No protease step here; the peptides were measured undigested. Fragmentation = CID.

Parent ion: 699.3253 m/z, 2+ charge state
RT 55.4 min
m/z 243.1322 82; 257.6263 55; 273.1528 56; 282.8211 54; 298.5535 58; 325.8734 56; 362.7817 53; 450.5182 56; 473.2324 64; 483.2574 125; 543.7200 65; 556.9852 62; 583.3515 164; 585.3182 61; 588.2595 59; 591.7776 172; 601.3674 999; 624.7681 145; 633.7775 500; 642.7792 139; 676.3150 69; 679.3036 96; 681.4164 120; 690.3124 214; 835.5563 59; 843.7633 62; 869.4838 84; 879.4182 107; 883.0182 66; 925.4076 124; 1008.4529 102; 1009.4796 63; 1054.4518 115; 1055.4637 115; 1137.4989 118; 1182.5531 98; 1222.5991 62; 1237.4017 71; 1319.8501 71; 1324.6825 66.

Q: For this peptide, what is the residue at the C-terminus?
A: L/I (leucine or isoleucine).

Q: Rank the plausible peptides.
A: SQKEDKYEEEI (prob. 99%)

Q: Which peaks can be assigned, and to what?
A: y7 (925.4076), y8 (1054.4518), y9 (1182.5531), y9++ (591.7776), b4 (473.2324), b5 (588.2595), b7 (879.4182), b8 (1008.4529), b9 (1137.4989), b10++ (633.7775), y2-H2O (243.1322), b10-H2O++ (624.7681), precursor-H2O++ (690.3124), y8 13C (1055.4637)

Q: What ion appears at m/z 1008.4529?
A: m/z 1008.4529 represents b8, namely the first 8 residues (SQKEDKYE), charge 1+.

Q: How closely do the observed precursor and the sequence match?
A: The computed m/z is 699.3252; the error is therefore +0.2 ppm.